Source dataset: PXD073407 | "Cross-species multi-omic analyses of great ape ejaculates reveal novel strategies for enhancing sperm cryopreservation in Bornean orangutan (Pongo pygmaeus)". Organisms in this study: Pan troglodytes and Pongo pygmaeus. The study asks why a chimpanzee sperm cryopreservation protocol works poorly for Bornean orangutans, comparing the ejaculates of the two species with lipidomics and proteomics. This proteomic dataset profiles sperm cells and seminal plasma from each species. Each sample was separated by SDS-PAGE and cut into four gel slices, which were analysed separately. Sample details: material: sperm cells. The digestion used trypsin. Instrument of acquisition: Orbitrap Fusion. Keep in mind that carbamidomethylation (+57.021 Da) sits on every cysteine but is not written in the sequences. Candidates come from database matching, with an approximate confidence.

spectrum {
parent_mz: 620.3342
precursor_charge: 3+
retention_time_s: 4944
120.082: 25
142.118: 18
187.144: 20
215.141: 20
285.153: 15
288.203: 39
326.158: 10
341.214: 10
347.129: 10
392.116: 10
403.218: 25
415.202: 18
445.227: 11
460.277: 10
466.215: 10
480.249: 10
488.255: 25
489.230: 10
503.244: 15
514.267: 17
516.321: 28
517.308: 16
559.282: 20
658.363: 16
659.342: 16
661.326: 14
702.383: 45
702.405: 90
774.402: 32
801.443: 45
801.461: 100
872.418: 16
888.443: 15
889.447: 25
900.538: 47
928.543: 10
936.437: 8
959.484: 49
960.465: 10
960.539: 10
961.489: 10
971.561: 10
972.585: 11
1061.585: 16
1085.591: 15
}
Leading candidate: ITGEPLYNAVVWLDLR (toss-up, 50%) / LTGEPLYNAVVWLDLR (toss-up, 50%)
The sequence fits with Ile and with Leu.
Observed mass: 1857.981 Da
Fragment assignments (top candidate): 187.144 a2; 215.141 b2; 285.153 internal NAV; 288.203 y2; 480.249 b5-H2O; 514.267 internal VWLD; 516.321 y4; 702.383 y5; 774.402 b7; 801.461 y6; 888.443 b8; 900.538 y7; 959.484 b9; 971.561 y8; 1085.591 y9